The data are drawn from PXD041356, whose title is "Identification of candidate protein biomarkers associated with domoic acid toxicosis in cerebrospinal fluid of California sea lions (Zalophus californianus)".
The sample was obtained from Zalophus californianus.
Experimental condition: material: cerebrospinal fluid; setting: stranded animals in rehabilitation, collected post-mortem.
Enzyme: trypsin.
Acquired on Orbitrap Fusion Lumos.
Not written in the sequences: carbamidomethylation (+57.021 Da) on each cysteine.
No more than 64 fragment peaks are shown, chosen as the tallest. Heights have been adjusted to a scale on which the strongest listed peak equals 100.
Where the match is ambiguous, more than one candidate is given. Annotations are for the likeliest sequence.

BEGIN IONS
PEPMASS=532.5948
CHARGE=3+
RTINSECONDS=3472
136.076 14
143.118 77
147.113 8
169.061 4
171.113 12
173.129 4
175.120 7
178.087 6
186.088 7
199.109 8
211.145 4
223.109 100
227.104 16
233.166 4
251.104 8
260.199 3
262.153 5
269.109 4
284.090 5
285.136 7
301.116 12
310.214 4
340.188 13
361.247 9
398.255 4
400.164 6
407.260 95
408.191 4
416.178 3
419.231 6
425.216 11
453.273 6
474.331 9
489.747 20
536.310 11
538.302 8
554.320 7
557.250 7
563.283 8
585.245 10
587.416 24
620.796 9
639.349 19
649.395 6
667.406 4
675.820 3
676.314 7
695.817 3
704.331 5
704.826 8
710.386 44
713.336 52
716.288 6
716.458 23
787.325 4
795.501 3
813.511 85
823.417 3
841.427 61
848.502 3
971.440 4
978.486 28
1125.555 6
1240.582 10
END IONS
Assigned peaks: [(223.109, "int. YS-CO"), (143.118, "a2"), (841.427, "y7"), (713.336, "y12++"), (710.386, "y6"), (978.486, "y8"), (489.747, "y8++"), (639.349, "y5"), (136.076, "imm Y"), (171.113, "b2"), (301.116, "int. GQD"), (425.216, "y3"), (1240.582, "y10"), (620.796, "y10++"), (704.826, "y12-NH3++"), (538.302, "y4"), (563.283, "y9++"), (251.104, "int. YS"), (186.088, "int. GQ"), (285.136, "int. FH"), (175.120, "y1"), (676.314, "y11-NH3++"), (1125.555, "y9"), (400.164, "int. DFH"), (704.331, "y12-H2O++"), (262.153, "y2"), (408.191, "y3-NH3"), (269.109, "int. HM"), (675.820, "y11-H2O++"), (416.178, "int. FHM"), (823.417, "y7-H2O")]
Sequence: GLGQDFHMATLYSR
Estimated probability: 99%
Formula: C70H106N20O21S | Monoisotopic mass: 1594.7562 Da | Cleavages seen: 11 of 13 | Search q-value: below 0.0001 | Protein match: Prostaglandin-H2 D-isomerase (PTGDS, A0A6J2EY39) | Precursor neutral mass: 1594.763 Da